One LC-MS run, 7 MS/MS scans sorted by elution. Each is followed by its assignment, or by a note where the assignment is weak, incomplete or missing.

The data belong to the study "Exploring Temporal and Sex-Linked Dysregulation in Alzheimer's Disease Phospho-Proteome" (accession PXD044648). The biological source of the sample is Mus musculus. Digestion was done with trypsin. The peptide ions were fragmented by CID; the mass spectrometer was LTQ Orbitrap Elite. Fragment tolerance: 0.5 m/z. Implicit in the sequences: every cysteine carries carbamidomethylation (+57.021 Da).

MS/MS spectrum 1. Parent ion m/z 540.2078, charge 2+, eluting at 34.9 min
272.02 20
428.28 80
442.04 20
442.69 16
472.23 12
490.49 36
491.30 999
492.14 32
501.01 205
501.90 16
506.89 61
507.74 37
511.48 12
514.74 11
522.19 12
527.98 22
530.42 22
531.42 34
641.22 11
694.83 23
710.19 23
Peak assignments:
y6²⁺: 428.28
b5: 641.22
b6-H3PO4: 710.19
precursor-H3PO4²⁺: 491.30
precursor-H2O²⁺: 531.42
Top hit: GS[Phospho]PRYS[Phospho]PR
Confidence: 40%
Alternative assignments: another sequence or form, 60%

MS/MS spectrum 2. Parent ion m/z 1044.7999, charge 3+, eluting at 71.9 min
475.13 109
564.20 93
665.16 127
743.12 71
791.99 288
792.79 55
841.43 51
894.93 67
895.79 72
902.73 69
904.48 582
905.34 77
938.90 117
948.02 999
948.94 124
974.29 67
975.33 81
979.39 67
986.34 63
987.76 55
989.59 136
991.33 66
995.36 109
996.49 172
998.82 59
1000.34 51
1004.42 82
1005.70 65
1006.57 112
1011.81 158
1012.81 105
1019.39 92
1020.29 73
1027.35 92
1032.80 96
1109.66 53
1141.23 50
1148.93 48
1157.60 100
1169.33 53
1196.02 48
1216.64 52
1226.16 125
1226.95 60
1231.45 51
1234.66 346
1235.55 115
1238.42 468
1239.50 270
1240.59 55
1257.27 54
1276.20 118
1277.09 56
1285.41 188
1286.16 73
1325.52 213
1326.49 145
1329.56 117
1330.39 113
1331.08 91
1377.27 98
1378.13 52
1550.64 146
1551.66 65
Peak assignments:
y5: 564.20
y6: 665.16
y14²⁺: 791.99
y17²⁺: 904.48
y18²⁺: 948.02
y19²⁺: 1004.42
y20²⁺: 1032.80
b11: 1238.42
b12: 1325.52
b15: 1550.64
b23²⁺: 1234.66
b24²⁺: 1285.41
b26²⁺: 1377.27
y12-H3PO4: 1231.45
y18-H2O²⁺: 938.90
y19-H2O²⁺: 995.36
b24-H2O²⁺: 1276.20
b11 13C: 1239.50
b12 13C: 1326.49
b15 13C: 1551.66
Top hit: QVVEYYASQGISPGAPRPST[Phospho]PAMTPSPS[Phospho]P
Confidence: 35%
Alternative assignments: QVVEYYASQGISPGAPRPST[Phospho]PAMTPS[Phospho]PSP, 20%; QVVEYYASQGISPGAPRPS[Phospho]TPAMTPSPS[Phospho]P, 15%; QVVEYYASQGISPGAPRPS[Phospho]TPAMTPS[Phospho]PSP, 10%; another sequence or form, 20%
The doubt is over which residue is modified.

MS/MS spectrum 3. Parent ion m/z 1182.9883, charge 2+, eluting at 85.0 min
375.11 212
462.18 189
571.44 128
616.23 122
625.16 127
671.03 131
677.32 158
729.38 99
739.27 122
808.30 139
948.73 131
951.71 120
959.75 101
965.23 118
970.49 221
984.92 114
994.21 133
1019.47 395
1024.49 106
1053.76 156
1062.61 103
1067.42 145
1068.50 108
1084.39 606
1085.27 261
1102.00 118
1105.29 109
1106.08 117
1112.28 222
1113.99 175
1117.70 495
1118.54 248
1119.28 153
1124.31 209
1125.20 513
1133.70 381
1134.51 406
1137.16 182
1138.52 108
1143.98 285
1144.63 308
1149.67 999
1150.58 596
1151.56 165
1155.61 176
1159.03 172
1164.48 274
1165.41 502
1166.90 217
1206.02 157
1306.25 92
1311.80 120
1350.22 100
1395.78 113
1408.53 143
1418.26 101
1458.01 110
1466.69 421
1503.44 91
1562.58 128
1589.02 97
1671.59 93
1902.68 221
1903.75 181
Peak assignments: none made
Top hit: no confident match

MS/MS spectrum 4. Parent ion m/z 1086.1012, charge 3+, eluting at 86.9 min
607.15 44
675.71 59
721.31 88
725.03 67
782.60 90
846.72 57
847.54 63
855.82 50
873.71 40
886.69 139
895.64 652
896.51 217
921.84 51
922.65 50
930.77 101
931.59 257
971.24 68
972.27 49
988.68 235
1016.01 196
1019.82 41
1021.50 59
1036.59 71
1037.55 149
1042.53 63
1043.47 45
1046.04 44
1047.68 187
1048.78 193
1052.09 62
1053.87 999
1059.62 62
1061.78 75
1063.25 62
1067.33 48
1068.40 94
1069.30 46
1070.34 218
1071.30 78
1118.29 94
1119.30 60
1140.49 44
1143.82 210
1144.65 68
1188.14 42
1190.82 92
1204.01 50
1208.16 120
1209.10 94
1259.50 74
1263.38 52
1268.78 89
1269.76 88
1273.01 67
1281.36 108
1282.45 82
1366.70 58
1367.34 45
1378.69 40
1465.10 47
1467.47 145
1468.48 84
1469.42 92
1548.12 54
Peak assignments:
y7: 721.31
y10: 1042.53
y14²⁺: 725.03
y15²⁺: 782.60
y17²⁺: 895.64
y18²⁺: 930.77
y19²⁺: 988.68
y21²⁺: 1143.82
y22²⁺: 1208.16
y28³⁺: 1048.78
b8: 971.24
b9: 1118.29
b10: 1281.36
b12: 1467.47
b22²⁺: 1268.78
b24²⁺: 1366.70
b15-H3PO4²⁺: 855.82
y20²⁺ or b18-H2O²⁺: 1070.34
precursor-H3PO4³⁺: 1053.87
b8 13C: 972.27
y10 13C: 1043.47
b9 13C: 1119.30
b10 13C: 1282.45
b12 13C: 1468.48
Top hit: [Acetyl]-ASES[Phospho]DTEEFYDAPEDVHLGTGYPVGS[Phospho]PGK
Confidence: 35%
Alternative assignments: [Acetyl]-AS[Phospho]ESDTEEFYDAPEDVHLGTGYPVGS[Phospho]PGK, 30%; [Acetyl]-ASES[Phospho]DTEEFYDAPEDVHLGTGY[Phospho]PVGSPGK, 10%; [Acetyl]-ASESDT[Phospho]EEFYDAPEDVHLGTGYPVGS[Phospho]PGK, 10%; another sequence or form, 15%
The doubt is over which residue is modified.

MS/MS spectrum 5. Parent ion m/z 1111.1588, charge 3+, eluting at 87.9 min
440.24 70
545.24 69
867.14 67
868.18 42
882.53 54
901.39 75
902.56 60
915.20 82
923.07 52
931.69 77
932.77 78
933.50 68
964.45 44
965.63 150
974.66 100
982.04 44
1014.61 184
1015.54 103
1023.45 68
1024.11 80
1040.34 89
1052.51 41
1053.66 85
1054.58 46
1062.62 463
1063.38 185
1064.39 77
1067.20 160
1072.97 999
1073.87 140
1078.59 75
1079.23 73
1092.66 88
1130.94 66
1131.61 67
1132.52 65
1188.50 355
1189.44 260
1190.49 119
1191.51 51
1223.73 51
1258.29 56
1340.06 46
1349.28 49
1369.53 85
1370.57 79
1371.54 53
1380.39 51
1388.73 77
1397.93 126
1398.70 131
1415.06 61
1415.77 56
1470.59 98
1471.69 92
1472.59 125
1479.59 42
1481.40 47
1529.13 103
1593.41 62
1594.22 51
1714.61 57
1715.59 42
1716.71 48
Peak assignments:
y10: 1188.50
y11: 1369.53
y12: 1470.59
y14: 1714.61
y24²⁺: 1397.93
y25²⁺: 1481.40
b10: 1131.61
b15²⁺: 867.14
b16²⁺: 931.69
b17²⁺: 982.04
b26²⁺: 1529.13
y23-H2O²⁺: 1340.06
b4-H3PO4: 440.24
b16-H3PO4²⁺: 882.53
b17-H3PO4²⁺: 932.77
b18-H3PO4²⁺: 1023.45
b26-H3PO4²⁺: 1479.59
y10 13C: 1189.44
y11 13C: 1370.57
y12 13C: 1471.69
y14 13C: 1715.59
Top hit: KLES[Phospho]PPPSTNPFLEDETT[Phospho]PEMEELALEK
Confidence: 80%
Alternative assignments: KLESPPPS[Phospho]TNPFLEDETT[Phospho]PEMEELALEK, 10%; KLESPPPST[Phospho]NPFLEDETT[Phospho]PEMEELALEK, 5%
The doubt is over which residue is modified.

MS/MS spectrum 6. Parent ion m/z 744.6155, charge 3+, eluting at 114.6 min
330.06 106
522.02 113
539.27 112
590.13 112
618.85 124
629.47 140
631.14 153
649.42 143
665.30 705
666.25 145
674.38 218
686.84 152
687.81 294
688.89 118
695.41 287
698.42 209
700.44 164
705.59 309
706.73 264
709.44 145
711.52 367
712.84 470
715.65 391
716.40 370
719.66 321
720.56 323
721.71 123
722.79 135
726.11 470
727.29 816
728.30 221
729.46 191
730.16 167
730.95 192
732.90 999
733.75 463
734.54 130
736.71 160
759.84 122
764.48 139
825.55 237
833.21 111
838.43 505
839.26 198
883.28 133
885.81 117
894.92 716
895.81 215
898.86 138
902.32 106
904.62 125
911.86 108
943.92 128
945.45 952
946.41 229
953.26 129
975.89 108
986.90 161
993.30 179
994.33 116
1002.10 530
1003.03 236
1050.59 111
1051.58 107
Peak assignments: none made
Top hit: unidentified

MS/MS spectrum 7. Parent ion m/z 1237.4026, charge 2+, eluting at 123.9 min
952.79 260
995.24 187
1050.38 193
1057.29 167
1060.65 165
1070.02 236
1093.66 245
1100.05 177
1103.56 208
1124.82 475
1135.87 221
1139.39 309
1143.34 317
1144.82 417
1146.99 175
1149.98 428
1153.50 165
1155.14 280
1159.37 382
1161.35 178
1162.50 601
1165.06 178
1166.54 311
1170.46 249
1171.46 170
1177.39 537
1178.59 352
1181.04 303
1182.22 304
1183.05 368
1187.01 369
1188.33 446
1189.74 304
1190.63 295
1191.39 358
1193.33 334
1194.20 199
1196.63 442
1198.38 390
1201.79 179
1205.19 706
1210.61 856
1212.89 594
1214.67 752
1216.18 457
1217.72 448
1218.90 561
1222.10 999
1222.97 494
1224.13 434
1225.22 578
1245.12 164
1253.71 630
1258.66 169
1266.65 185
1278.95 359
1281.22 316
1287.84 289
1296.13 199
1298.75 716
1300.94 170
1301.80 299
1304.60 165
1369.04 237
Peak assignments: none made
Top hit: no confident match